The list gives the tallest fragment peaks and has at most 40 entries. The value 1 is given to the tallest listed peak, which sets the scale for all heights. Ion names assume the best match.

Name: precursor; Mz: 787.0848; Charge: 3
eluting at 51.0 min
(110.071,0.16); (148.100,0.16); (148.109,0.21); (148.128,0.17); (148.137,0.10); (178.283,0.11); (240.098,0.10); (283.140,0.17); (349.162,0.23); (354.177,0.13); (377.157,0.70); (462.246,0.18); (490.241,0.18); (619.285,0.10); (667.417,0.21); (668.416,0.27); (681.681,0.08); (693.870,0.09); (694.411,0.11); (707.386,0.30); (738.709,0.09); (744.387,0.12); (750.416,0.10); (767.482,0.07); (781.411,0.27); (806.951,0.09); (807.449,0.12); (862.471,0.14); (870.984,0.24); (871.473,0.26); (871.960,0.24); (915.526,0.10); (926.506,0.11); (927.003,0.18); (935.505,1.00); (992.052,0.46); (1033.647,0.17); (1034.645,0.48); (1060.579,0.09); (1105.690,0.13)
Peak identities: 915.53: y8, 693.87: y12^2, 750.42: y13^2, 806.95: y14^2, 870.98: y15^2, 935.51: y16^2, 992.05: y17^2, 1060.58: y18^2, 707.39: y18^3, 240.10: b2, 377.16: b3, 490.24: b4, 619.29: b5, 862.47: y15-NH3^2, 926.51: y16-H2O^2, 349.16: a3, 462.25: a4, 781.41: prec-NH3^3, 110.07: imm. H, 807.45: y14^2 13C, 927.00: y16-H2O^2 13C
Top hit: (-17.03)-QQHIEQLLAERDLERAEVAK
Confidence: 90%
Elemental formula: C101H167N31O34; Theoretical neutral mass: 2358.2292 Da; Error: +1.4 ppm; Explained intensity: 60%; Precursor neutral mass: 2358.233 Da

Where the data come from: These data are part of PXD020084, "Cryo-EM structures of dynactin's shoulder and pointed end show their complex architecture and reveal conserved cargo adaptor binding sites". organism=Homo sapiens. Sample conditions: run type: fraction series; material: purified dynactin complex from brain; treatment: BS3 crosslinking; dose: 1.5 mM BS3; time: 2 hours crosslinking at 4 °C; extract: strong cation exchange crosslink enrichment; fraction: SCX fractions 24-27. The peptides come from proteins digested with trypsin. Acquisition instrument: Orbitrap Fusion Lumos.